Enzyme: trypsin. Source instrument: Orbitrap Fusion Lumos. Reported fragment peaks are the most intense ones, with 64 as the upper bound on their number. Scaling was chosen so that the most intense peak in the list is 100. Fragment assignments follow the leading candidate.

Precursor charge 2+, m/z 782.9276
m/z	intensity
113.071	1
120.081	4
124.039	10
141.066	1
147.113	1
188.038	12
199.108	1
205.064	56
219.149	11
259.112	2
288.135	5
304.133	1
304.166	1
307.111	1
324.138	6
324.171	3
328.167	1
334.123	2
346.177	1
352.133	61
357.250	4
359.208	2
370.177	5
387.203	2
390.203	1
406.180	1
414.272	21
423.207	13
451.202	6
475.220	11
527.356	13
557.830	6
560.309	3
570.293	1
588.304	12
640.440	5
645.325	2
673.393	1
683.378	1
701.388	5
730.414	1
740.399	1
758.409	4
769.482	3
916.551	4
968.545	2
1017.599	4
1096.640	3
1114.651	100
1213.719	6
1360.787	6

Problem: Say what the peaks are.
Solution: y1 +K 147.11; y3 +PI 357.25; y4 +G 414.27; y5 +I 527.36; y6 +I 640.44; y7 +E 769.48; y8 +F 916.55; y9 +T 1017.60; y10 +P 1114.65; y10++ 557.83; y11 +V 1213.72; y12 +F 1360.79; b2 +GM(+15.99) 205.06; b3 +F 352.13; b4 +V 451.20; y10-H2O 1096.64; b2-CH4SO 141.07; b3-CH4SO 288.14; b3-H2O 334.12; b4-CH4SO 387.20; a3 324.14; a4 423.21; int PT 199.11; int PTF-H2O 328.17; int PTF 346.18; int FEI 390.20; int PTFE 475.22; int PTFEI 588.30; int PTFEII 701.39; imm(F) 120.08

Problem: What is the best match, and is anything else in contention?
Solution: GM(+15.99)FVPTFEIIGPIK 0.99

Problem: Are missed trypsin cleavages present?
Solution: None were missed.

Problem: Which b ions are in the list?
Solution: b2, b3 and b4.

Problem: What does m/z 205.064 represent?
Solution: Ion b2 is the peak at m/z 205.064: the first 2 residues (GM), charge 1+.

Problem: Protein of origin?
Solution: Peptidase M6 (CUB97_03000, A0A2M8M7Z6), residues 204 to 217; it is shared, with other genes numbering 13.